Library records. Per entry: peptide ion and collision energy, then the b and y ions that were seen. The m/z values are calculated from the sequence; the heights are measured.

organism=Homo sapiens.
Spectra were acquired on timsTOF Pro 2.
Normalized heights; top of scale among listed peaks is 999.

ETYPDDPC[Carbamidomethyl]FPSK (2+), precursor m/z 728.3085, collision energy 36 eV
231.098 [635] <b2>;
234.145 [626] <y2>;
331.198 [648] <y3>;
394.161 [565] <b3>;
478.266 [754] <y4>;
638.297 [679] <y5>;
721.268 [535] <b6>;
735.349 [889] <y6>;
850.376 [999] <y7>;
965.403 [333] <y8>;
1062.456 [863] <y9>;
1225.519 [758] <y10>

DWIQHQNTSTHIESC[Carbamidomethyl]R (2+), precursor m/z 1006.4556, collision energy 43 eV
551.224 [715] <y4>;
664.308 [568] <y5>;
680.315 [375] <b5>;
801.367 [880] <y6>;
902.415 [999] <y7>;
1204.537 [607] <y10>;
1469.655 [534] <y12>;
1590.729 [551] <b13>

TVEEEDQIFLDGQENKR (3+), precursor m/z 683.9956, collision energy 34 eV
330.166 [353] <b3>;
417.257 [359] <y3>;
459.209 [430] <b4>;
546.299 [470] <y4>;
588.251 [228] <b5>;
610.325 [476] <y10++>;
674.358 [242] <y5>;
703.278 [330] <b6>;
731.379 [999] <y6>;
731.868 [614] <y12++>;
796.389 [356] <y13++>;
846.406 [453] <y7>;
860.910 [678] <y14++>;
925.432 [996] <y15++>;
944.421 [231] <b8>;
959.490 [172] <y8>;
974.966 [240] <y16++>;
1106.559 [190] <y9>;
1219.643 [333] <y10>

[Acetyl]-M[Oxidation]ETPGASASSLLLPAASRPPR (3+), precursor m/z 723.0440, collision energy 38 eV
319.096 [576] <b2>;
369.224 [340] <y3>;
420.144 [539] <b3>;
426.246 [673] <y8++>;
574.218 [336] <b5>;
595.872 [420] <y11++>;
639.388 [586] <y12++>;
682.904 [310] <y13++>;
683.395 [553] <y6>;
718.423 [256] <y14++>;
761.939 [396] <y15++>;
797.457 [453] <y16++>;
825.968 [999] <y17++>;
851.485 [283] <y8>;
874.494 [853] <y18++>;
925.018 [363] <y19++>;
964.569 [443] <y9>;
989.539 [633] <y20++>;
1077.653 [313] <y10>;
1203.556 [280] <b12>

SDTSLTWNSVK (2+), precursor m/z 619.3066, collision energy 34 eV
203.066 [137] <b2>;
246.181 [65] <y2>;
304.114 [241] <b3>;
333.213 [88] <y3>;
391.146 [189] <b4>;
447.256 [213] <y4>;
504.230 [257] <b5>;
605.278 [108] <b6>;
633.336 [591] <y5>;
734.383 [999] <y6>;
791.357 [88] <b7>;
847.467 [435] <y7>;
934.499 [169] <y8>;
1035.547 [115] <y9>;
1150.574 [36] <y10>

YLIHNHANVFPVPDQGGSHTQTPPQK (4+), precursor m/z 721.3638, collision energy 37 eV
277.155 [263] <b2>;
321.174 [130] <b5++>;
372.224 [235] <y3>;
389.703 [476] <b6++>;
425.222 [420] <b7++>;
468.749 [139] <y8++>;
469.277 [717] <y4>;
482.243 [280] <b8++>;
527.298 [226] <b4>;
531.778 [999] <b9++>;
570.325 [239] <y5>;
605.312 [250] <b10++>;
641.341 [199] <b5>;
653.838 [278] <b11++>;
690.829 [429] <y13++>;
698.383 [271] <y6>;
703.372 [365] <b12++>;
739.355 [677] <y14++>;
778.399 [224] <b6>;
788.889 [327] <y15++>;
799.431 [278] <y7>;
837.416 [579] <y16++>;
849.437 [96] <b7>;
910.950 [271] <y17++>;
936.490 [192] <y8>;
963.480 [141] <b8>;
1023.522 [233] <y9>;
1062.548 [122] <b9>;
1080.543 [49] <y10>;
1380.650 [141] <y13>

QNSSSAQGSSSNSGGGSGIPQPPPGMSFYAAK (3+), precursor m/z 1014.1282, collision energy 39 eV
504.205 [322] <b5>;
575.242 [813] <b6>;
695.845 [999] <y13++>;
703.301 [622] <b7>;
760.322 [792] <b8>;
1165.571 [388] <y11>;
1390.682 [218] <y13>

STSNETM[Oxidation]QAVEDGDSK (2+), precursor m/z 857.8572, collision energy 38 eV
519.205 [628] <b5>;
521.220 [999] <y5>;
620.252 [534] <b6>;
650.263 [743] <y6>;
749.331 [303] <y7>;
820.368 [413] <y8>;
948.427 [230] <y9>;
966.383 [638] <b9>;
1196.510 [471] <y11>

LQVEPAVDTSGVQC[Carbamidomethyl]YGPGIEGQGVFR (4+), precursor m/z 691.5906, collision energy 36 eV
242.150 [364] <b2>;
341.218 [486] <b3>;
421.256 [310] <y3>;
453.246 [401] <y8++>;
470.261 [999] <b4>;
478.277 [546] <y4>;
530.283 [465] <y10++>;
558.793 [316] <y11++>;
567.314 [206] <b5>;
606.336 [285] <y5>;
638.351 [386] <b6>;
640.325 [279] <y12++>;
663.357 [617] <y6>;
737.419 [617] <b7>;
784.370 [100] <y14++>;
792.400 [428] <y7>;
852.446 [361] <b8>;
905.484 [279] <y8>;
956.455 [164] <y18++>;
962.505 [619] <y9>;
1059.558 [234] <y10>;
1097.547 [540] <b11>;
1116.580 [246] <y11>;
1324.674 [313] <b13>

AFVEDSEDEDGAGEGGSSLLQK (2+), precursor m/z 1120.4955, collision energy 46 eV
447.224 [999] <b4>;
588.372 [993] <y5>;
778.325 [700] <b7>;
789.446 [379] <y8>;
1218.596 [700] <y13>